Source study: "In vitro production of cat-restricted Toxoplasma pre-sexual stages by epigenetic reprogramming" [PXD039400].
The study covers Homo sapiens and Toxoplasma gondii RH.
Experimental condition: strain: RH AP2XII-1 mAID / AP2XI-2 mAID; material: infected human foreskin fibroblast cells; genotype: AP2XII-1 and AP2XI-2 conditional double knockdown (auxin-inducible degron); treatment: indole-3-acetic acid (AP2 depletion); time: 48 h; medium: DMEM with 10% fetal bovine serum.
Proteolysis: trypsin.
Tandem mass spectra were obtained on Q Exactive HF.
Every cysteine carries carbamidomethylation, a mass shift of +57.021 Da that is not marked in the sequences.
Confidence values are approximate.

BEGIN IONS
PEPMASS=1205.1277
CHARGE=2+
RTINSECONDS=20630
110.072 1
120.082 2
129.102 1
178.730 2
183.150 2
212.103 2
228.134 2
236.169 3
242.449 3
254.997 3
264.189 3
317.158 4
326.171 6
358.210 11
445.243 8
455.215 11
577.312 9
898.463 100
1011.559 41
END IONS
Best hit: QAPVEEFLTHFVLPDLQSPNK
Conf.: toss-up
Observed mass: 2408.241 Da
Labelled peaks: 110.072: immonium H; 120.082: immonium F; 129.102: y1-H2O; 212.103: int. PN; 326.171: int. PVE; 358.210: y3; 445.243: y4; 455.215: int. PVEE; 898.463: y8; 1011.559: y9